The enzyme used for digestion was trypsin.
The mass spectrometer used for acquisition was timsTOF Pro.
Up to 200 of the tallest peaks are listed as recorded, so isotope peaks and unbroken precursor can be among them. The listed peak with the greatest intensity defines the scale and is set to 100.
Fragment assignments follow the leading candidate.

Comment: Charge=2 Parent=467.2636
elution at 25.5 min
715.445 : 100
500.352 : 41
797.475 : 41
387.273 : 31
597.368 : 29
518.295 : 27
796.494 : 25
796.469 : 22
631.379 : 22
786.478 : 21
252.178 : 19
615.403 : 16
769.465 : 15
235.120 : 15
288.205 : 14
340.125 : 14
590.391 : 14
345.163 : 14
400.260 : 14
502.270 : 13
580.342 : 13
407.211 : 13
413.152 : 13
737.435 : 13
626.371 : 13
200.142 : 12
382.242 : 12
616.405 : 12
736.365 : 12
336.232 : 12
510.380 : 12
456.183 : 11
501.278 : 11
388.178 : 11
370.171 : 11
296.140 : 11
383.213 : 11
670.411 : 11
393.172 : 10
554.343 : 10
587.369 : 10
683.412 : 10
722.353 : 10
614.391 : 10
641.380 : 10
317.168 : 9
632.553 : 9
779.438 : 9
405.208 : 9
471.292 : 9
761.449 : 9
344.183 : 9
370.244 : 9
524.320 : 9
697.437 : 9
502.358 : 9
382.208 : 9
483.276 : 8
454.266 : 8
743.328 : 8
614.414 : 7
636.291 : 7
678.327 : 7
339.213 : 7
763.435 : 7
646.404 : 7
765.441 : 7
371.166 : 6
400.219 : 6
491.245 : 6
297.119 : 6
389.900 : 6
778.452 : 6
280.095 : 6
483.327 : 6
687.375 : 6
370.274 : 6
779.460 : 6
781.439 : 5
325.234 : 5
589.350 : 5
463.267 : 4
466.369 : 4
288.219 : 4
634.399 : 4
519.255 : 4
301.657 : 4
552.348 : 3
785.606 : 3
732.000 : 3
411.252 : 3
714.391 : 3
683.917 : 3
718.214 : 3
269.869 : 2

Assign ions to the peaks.
  715.445 y6
  500.352 y4
  387.273 y3
  597.368 y5-NH3
  786.478 y7
  769.465 y7-NH3
  288.205 y2
  370.171 b4-CH4SO
  614.391 y5
  370.244 y3-NH3
  697.437 y6-H2O
  400.219 internal ATNL
  483.327 y4-NH3

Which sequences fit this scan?
1. M(ox)ATNLVIR	high, 99%

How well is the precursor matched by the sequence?
A theoretical m/z of 467.2629 puts the error at +1.4 ppm.

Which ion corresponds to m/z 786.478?
m/z 786.478 is assigned as y7, that is, the last 7 residues (ATNLVIR), charge 1+.